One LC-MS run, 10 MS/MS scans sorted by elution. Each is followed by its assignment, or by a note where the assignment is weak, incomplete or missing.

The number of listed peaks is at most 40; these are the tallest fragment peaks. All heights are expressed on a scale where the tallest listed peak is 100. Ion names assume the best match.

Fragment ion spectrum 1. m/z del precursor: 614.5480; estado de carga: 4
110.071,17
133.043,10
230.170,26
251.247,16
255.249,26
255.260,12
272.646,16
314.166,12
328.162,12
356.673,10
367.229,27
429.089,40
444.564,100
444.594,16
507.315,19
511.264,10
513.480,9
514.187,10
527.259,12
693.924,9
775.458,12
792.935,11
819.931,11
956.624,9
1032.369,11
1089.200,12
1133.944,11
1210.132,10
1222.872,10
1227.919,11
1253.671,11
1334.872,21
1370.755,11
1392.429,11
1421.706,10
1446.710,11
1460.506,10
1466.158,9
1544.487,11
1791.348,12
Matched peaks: 367.229 -> b1, 230.170 -> cleaved tag, 507.315 -> y2, 110.071 -> Imm-H, 328.162 -> b3++, 527.259 -> b2, 133.043 -> Imm-C(cam), 356.673 -> b4++
Top candidate: [+229.1629]-HC[+57.0215]QGAQNSNHTNQQNMK[+229.1629] (70%); alternatively something unlisted (30%)

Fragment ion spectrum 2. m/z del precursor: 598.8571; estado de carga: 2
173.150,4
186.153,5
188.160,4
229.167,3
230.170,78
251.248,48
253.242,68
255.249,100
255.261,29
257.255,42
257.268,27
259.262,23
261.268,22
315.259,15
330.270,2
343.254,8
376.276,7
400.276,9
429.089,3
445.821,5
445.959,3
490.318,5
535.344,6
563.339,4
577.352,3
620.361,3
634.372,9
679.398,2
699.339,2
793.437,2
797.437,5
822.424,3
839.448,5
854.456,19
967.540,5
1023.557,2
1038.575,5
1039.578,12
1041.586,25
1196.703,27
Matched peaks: 230.170 -> cleaved tag, 1196.703 -> precursor, 854.456 -> y6, 315.259 -> a1, 634.372 -> y4, 400.276 -> b2, 343.254 -> b1, 376.276 -> y1, 535.344 -> a3, 490.318 -> y2, 797.437 -> y5, 563.339 -> b3, 620.361 -> b4, 577.352 -> y3
Top candidate: [+229.1629]-IGYGSNK[+229.1629] (90%)
Modified residues: a TMT 6/10/11-plex tag on the N-terminus and a TMT 6/10/11-plex tag on K7 | Order not fixed by the main ion series: none

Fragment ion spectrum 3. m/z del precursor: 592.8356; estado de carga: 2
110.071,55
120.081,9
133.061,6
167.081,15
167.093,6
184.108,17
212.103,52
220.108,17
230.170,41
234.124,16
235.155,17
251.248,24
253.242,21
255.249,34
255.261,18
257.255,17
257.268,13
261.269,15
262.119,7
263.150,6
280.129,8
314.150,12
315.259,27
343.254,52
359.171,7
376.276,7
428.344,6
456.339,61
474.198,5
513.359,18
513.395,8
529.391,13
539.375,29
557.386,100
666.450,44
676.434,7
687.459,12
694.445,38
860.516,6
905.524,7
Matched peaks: 557.386 -> b3, 456.339 -> b2, 110.071 -> Imm-H, 212.103 -> int. PN, 343.254 -> b1, 666.450 -> a4, 230.170 -> cleaved tag, 694.445 -> b4, 539.375 -> b3-H2O, 315.259 -> a1, 184.108 -> int. PN-CO, 529.391 -> a3, 120.081 -> Imm-F, 280.129 -> y2, 262.119 -> y2-H2O, 676.434 -> b4-H2O, 359.171 -> int. PNF, 428.344 -> a2, 133.061 -> y1, 474.198 -> y4-NH3
Top candidate: [+229.1629]-IITHPNFN (99%)
Modified residues: a TMT 6/10/11-plex tag on the N-terminus | Order not fixed by the main ion series: P5-N6

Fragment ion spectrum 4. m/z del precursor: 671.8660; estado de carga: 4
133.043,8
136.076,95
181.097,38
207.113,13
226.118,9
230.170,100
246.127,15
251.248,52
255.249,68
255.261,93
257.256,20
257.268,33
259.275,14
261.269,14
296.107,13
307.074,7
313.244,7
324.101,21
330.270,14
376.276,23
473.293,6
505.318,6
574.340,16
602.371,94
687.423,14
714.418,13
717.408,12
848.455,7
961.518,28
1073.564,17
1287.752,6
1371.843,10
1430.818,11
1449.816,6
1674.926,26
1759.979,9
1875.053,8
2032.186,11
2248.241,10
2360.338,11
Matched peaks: 230.170 -> cleaved tag, 136.076 -> Imm-Y, 602.371 -> y3, 961.518 -> y6, 1674.926 -> y10, 376.276 -> y1, 324.101 -> b2, 574.340 -> int. TDK[+229.1629], 687.423 -> int. LTDK[+229.1629], 296.107 -> a2, 714.418 -> int. K[+229.1629]PQM, 717.408 -> int. K[+229.1629]PFD, 2032.186 -> y11, 2248.241 -> y13, 133.043 -> Imm-C(cam), 505.318 -> y2, 1449.816 -> y8
Top candidate: YC[+57.0215]LTDK[+229.1629]PQMK[+229.1629]PFDPEK[+229.1629] (99%)
Modified residues: carbamidomethylation on C2, a TMT 6/10/11-plex tag on K6, a TMT 6/10/11-plex tag on K10 and a TMT 6/10/11-plex tag on K16 | Order not fixed by the main ion series: Y1-C2, T4-D5, P7-Q8, M9-K10, P11-D13

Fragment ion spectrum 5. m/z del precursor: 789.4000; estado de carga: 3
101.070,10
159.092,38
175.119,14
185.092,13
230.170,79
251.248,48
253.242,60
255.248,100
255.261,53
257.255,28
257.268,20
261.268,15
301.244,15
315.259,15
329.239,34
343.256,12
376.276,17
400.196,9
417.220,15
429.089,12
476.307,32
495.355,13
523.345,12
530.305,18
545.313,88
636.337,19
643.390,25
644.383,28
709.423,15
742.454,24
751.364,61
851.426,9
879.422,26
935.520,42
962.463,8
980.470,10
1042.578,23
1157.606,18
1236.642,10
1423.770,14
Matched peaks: 230.170 -> cleaved tag, 751.364 -> b4, 159.092 -> Imm-W, 329.239 -> b1, 476.307 -> b2, 879.422 -> b5, 643.390 -> y5, 742.454 -> y6, 1042.578 -> y9, 636.337 -> b3, 1157.606 -> y10, 530.305 -> y4, 417.220 -> y3, 301.244 -> a1, 175.119 -> y1, 980.470 -> b6, 101.070 -> Imm-Q, 851.426 -> a5, 400.196 -> y3-NH3, 962.463 -> b6-H2O
Top candidate: [+229.1629]-VFC[+57.0215]DQTTQN[+0.9840]GGWVLIQNR (99%)
Modified residues: a TMT 6/10/11-plex tag on the N-terminus, carbamidomethylation on C3 and deamidation on N9 | Order not fixed by the main ion series: T7-Q8, G10-W12, Q16-N17

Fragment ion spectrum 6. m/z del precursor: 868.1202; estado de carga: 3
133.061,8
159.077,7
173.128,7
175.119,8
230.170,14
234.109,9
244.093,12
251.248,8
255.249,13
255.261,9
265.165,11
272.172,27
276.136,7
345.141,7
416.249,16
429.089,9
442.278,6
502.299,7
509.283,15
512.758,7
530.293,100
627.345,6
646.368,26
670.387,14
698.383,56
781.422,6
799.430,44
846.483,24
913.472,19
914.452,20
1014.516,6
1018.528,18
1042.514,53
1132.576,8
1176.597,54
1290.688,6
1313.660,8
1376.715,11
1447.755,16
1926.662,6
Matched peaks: 530.293 -> b2, 698.383 -> b4, 1176.597 -> y12, 1042.514 -> b7, 799.430 -> b5, 272.172 -> y2, 646.368 -> y6, 846.483 -> y8, 914.452 -> b6, 1018.528 -> y10, 1447.755 -> y15, 416.249 -> b1, 230.170 -> cleaved tag, 670.387 -> a4, 244.093 -> int. N[+0.9840]Q, 1376.715 -> y14, 1313.660 -> b10, 175.119 -> y1, 502.299 -> a2, 159.077 -> int. AS, 345.141 -> int. TN[+0.9840]Q, 276.136 -> int. GFA, 1014.516 -> a7, 442.278 -> y4, 627.345 -> b3, 781.422 -> b5-H2O
Top candidate: [+229.1629]-WNPATN[+0.9840]QIASLGTGDTVGFAVPR (75%); alternatively [+229.1629]-WNPATNQ[+0.9840]IASLGTGDTVGFAVPR (20%)
Localization is not certain.

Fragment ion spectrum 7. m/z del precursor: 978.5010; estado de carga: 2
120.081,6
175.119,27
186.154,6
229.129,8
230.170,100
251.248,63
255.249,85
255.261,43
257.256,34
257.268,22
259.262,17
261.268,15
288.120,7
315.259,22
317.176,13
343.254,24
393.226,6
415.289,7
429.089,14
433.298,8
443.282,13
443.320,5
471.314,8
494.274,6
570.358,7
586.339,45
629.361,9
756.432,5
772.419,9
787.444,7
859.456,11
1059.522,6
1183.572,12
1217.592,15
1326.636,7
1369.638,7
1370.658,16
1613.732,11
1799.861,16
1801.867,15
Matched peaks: 230.170 -> cleaved tag, 586.339 -> b3, 175.119 -> y1, 343.254 -> b1, 315.259 -> a1, 1217.592 -> b9, 1183.572 -> y11, 859.456 -> b5, 772.419 -> b4, 229.129 -> y2-NH3, 471.314 -> b2, 288.120 -> int. SAE, 1369.638 -> y12, 1059.522 -> b7, 494.274 -> y4, 120.081 -> Imm-F, 393.226 -> y3, 443.320 -> a2
Top candidate: [+229.1629]-LQDWSAETGLMTFAR picked at isotope +1 (99%)
Modified residues: a TMT 6/10/11-plex tag on the N-terminus | Order not fixed by the main ion series: A6-E7, T8-G9, L10-M11, F13-A14

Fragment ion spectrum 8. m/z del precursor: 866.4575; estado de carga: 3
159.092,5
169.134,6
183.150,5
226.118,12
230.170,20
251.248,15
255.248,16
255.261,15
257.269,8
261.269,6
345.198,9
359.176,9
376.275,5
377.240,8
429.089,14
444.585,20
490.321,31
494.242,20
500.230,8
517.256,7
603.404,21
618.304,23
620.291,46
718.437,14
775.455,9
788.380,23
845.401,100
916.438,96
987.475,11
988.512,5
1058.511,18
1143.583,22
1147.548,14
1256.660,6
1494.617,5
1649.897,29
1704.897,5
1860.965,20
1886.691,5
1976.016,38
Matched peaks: 845.401 -> b7, 916.438 -> b8, 620.291 -> b4, 788.380 -> b6, 618.304 -> y5, 1143.583 -> y10, 230.170 -> cleaved tag, 1058.511 -> b10, 226.118 -> int. PAG, 987.475 -> b9, 345.198 -> b1, 500.230 -> y4-NH3, 517.256 -> y4, 1256.660 -> y11
Top candidate: [+229.1629]-N[+0.9840]SGMPAGAAAVAILPVTLDTPMNR (90%)
Modified residues: a TMT 6/10/11-plex tag on the N-terminus and deamidation on N1 | Order not fixed by the main ion series: S2-M4, P5-A6, V11-I13, P15-D19, P21-R24

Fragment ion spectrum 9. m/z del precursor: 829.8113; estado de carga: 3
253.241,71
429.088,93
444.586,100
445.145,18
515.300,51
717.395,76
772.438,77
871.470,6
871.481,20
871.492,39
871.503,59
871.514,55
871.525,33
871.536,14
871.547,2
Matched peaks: 772.438 -> b6, 717.395 -> y4, 871.503 -> b7, 515.300 -> b3
Top candidate: [+229.1629]-GIDISGVPYVINVTLPDEK[+229.1629] (60%); alternatively something unlisted (40%)

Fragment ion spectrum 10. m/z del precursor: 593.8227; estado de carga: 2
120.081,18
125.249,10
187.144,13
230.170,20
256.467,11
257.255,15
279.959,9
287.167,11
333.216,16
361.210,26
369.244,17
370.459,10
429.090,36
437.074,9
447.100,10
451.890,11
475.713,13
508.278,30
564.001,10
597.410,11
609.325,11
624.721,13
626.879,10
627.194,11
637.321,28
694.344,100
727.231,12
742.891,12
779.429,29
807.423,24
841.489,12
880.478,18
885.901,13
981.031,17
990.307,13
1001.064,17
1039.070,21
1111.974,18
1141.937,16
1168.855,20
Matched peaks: 694.344 -> b4, 508.278 -> b2, 779.429 -> a5, 637.321 -> b3, 361.210 -> b1, 807.423 -> b5, 230.170 -> cleaved tag, 120.081 -> Imm-F, 333.216 -> a1, 609.325 -> a3
Top candidate: [+229.1629]-MFEGLTLF (95%)
Modified residues: a TMT 6/10/11-plex tag on the N-terminus | Order not fixed by the main ion series: T6-F8

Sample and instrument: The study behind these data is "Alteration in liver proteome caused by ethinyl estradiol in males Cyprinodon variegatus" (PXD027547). Source organism: Cyprinodon variegatus. Experimental condition: run type: fraction series; material: liver; sex: male; TMT mix: 5 ethinyl estradiol 100 ng/L pools and 5 solvent control (DMSO) pools; time: 7 days exposure. Enzyme used for proteolysis: trypsin. Mass spectrometer: LTQ Orbitrap Elite.